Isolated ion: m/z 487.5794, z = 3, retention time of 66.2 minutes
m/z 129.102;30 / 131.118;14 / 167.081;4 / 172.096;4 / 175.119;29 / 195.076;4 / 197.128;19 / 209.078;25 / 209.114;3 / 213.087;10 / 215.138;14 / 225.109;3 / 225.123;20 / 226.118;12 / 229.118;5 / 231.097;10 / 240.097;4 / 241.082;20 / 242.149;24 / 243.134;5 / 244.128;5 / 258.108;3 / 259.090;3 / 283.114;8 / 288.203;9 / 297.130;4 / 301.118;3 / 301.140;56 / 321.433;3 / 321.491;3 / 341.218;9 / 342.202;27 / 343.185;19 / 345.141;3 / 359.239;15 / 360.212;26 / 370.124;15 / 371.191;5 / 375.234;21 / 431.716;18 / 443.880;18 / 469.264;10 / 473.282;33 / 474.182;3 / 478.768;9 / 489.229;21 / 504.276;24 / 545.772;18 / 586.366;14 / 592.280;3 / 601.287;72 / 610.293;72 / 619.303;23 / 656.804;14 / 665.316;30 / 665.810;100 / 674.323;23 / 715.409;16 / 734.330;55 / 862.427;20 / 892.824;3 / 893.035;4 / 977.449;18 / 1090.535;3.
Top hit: IQELDKDDESLR [confident]
Mods: none | Mass error: +0.6 ppm | Matched intensity: 58% | Organism: Homo sapiens | Specificity: one end was not made by the enzyme | Order not shown by the fragments: none
Peak annotations:
* 175.119 = y1 +R
* 288.203 = y2 +L
* 375.234 = y3 +S
* 504.276 = y4 +E
* 619.303 = y5 +D
* 734.330 = y6 +D
* 862.427 = y7 +K
* 431.716 = y7^2+
* 977.449 = y8 +D
* 489.229 = y8^2+
* 1090.535 = y9 +L
* 545.772 = y9^2+
* 610.293 = y10^2+ +E
* 674.323 = y11^2+ +Q
* 242.149 = b2 +IQ
* 371.191 = b3 +E
* 244.128 = y4-NH3^2+
* 601.287 = y5-H2O
* 665.316 = y11-H2O^2+
* 665.810 = y11-NH3^2+
* 225.123 = b2-NH3
* 215.138 = EL-CO internal
* 229.118 = LD internal
* 240.097 = QE-H2O internal
* 243.134 = EL internal
* 258.108 = QE internal
* 474.182 = DKDD internal

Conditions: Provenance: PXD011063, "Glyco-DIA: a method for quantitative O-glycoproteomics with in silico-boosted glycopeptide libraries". The sample material stems from Homo sapiens. The sample: material: serum; depletion: top 12 abundant proteins depleted; extract: Jacalin lectin enrichment (T/Tn glycopeptides), high-pH fractionated. Proteins were proteolysed with trypsin. Fragmentation by HCD; spectra measured on Orbitrap Fusion.